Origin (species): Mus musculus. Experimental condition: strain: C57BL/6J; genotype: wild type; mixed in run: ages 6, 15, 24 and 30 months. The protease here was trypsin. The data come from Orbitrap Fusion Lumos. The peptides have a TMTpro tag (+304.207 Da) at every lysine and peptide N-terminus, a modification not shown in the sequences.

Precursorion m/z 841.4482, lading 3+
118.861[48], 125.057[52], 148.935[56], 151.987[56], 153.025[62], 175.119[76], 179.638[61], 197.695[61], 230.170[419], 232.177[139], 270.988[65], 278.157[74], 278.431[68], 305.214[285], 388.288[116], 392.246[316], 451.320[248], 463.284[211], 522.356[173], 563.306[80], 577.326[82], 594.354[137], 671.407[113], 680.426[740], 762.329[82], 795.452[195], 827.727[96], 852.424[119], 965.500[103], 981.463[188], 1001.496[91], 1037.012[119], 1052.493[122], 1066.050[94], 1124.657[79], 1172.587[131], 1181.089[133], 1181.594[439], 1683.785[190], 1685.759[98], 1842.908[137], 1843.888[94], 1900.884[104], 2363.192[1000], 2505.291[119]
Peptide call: SAGGW[Dioxidation]GEAEGGKDGTAK
Assignment confidence: 90%
Formula: C89[13C]21H175N23[15N]6O37; Calculated mass: 2521.3230 Da; Bond coverage: 11 of 16; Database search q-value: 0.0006; Protein match: Ryanodine receptor 1 (Ryr1, E9PZQ0); Taxon: Mus musculus; Order not fixed by the main ion series: W5-G6, G10-K12, G14-T15
Peak assignments: 305.214 is intact tag, 392.246 is b1, 451.320 is y1, 463.284 is b2, 522.356 is y2, 577.326 is b4, 671.407 is y8^2, 680.426 is y4, 795.452 is y5, 852.424 is b6, 981.463 is b7, 1052.493 is b8, 1066.050 is y16^2, 1842.908 is b13